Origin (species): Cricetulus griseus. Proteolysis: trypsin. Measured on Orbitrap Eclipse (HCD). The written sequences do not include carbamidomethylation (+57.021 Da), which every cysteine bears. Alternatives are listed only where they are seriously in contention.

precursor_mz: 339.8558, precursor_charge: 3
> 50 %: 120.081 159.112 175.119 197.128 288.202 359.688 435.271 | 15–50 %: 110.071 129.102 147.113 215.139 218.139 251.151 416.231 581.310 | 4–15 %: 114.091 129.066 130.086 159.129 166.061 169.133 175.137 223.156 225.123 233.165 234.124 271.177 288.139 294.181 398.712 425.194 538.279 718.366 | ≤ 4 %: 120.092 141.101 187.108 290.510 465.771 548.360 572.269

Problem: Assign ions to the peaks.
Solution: 147.113 -> y1 +K; 294.181 -> y2 +F; 197.128 -> y3++ +V; 581.310 -> y5 +GM; 718.366 -> y6 +H; 359.688 -> y6++; 416.231 -> y7++ +L; 187.108 -> b2 +SV; 129.102 -> y1-H2O; 130.086 -> y1-NH3; 159.112 -> a2; 223.156 -> internal LH-CO; 251.151 -> internal LH; 288.139 -> internal GMV; 425.194 -> internal HGMV; 110.071 -> immonium H; 120.081 -> immonium F

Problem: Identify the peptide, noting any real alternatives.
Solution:
- SVLHGMVFK (99%)

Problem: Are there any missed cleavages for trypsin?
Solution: None.

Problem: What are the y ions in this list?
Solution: y1, y2, y3, y5, y6 and y7.

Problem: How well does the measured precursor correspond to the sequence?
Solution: A theoretical m/z of 339.8565 puts the error at -2.1 ppm.

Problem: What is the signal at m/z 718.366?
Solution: m/z 718.366 is labelled y6, which refers to the last 6 residues (HGMVFK), charge 1+.